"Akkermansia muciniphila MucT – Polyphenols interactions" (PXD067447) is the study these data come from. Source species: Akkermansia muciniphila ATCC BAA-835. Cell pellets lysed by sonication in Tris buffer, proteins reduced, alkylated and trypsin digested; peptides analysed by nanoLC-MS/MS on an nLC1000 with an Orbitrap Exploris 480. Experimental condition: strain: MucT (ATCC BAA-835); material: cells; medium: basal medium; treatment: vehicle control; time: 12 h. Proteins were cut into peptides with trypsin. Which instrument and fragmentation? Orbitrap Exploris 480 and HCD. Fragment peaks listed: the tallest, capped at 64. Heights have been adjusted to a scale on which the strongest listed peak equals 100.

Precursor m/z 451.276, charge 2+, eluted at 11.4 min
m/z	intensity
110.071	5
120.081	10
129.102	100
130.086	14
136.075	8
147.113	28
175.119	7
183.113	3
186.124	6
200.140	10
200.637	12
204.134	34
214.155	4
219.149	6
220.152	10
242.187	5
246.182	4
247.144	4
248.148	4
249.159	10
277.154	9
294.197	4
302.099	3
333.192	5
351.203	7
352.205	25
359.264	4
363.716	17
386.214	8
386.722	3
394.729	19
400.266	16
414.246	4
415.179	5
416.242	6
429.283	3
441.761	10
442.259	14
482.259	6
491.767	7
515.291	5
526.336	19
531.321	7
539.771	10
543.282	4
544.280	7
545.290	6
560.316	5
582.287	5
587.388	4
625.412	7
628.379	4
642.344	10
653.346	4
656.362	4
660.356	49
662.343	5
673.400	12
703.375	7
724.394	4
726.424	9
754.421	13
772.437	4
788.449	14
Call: LKEGDLVK, probable
Mods: none
Molecular formula: C40H72N10O13
Intensity explained: 43%
Bonds covered: 6 of 7
From protein: ATP synthase subunit alpha (atpA, B2UNX6)
Species: Akkermansia muciniphila
Labelled peaks: 129.102 y(1)-H2O+, 130.086 y(1)-NH3+, 147.113 y(1)+, 242.187 b(2)+, 246.182 y(2)+, 302.099 internal EGD, 359.264 y(3)+, 386.214 y(7)-NH3++, 394.729 y(7)++, 415.179 internal EGDL, 442.259 precursor-H2O++, 531.321 y(5)+, 543.282 b(5)+, 642.344 y(6)-H2O+, 656.362 b(6)+, 660.356 y(6)+, 788.449 y(7)+